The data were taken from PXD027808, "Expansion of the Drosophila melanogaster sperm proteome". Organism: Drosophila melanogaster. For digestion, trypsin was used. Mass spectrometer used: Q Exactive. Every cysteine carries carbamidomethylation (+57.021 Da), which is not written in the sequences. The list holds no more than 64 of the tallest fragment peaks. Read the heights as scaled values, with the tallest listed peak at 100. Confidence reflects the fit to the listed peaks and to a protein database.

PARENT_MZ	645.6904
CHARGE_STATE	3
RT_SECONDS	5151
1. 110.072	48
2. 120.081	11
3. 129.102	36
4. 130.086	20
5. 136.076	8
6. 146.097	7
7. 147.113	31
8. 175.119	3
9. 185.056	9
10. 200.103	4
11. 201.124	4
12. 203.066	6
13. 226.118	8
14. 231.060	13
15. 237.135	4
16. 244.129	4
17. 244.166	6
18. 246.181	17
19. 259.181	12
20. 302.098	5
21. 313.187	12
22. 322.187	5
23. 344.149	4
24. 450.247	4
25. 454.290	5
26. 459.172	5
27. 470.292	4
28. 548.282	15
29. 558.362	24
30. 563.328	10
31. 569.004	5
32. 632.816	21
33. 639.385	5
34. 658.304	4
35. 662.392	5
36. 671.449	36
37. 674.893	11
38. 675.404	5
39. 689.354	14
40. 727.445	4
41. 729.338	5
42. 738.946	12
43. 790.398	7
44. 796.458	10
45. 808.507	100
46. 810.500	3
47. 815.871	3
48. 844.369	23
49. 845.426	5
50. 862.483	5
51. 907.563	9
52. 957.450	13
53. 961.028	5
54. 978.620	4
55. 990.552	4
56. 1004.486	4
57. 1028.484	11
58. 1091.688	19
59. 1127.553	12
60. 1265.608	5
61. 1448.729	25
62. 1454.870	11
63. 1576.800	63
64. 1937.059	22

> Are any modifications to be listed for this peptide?
No modification to report.

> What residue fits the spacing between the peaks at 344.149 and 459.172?
The difference is 115.023, which corresponds to aspartate (D), residue mass 115.027.

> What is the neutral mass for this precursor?
Result 1934.049 Da; calc: (m/z − 1.00728) × 3.

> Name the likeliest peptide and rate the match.
1. DDLDKAADLAVHLAQIVK (confidence 0.99)

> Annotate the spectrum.
imm. H 110.072 | y1-H2O 129.102 | y1-NH3 130.086 | y1 147.113 | internal AQ 200.103 | a2 203.066 | b2 231.060 | internal VH 237.135 | internal DK 244.129 | y4²⁺ 244.166 | y2 246.181 | internal LAQ 313.187 | internal HLA 322.187 | b3 344.149 | internal HLAQ 450.247 | y8²⁺ 454.290 | b4 459.172 | y4-NH3 470.292 | y5 558.362 | y16³⁺ 569.004 | b12²⁺ 632.816 | y12²⁺ 639.385 | b6 658.304 | y6 671.449 | y13²⁺ 674.893 | b13²⁺ 689.354 | b7 729.338 | y14²⁺ 738.946 | y15²⁺ 796.458 | y7 808.507 | b8 844.369 | y8 907.563 | b9 957.450 | y9 978.620 | b10 1028.484 | y10 1091.688 | b11 1127.553 | b14 1448.729 | b15 1576.800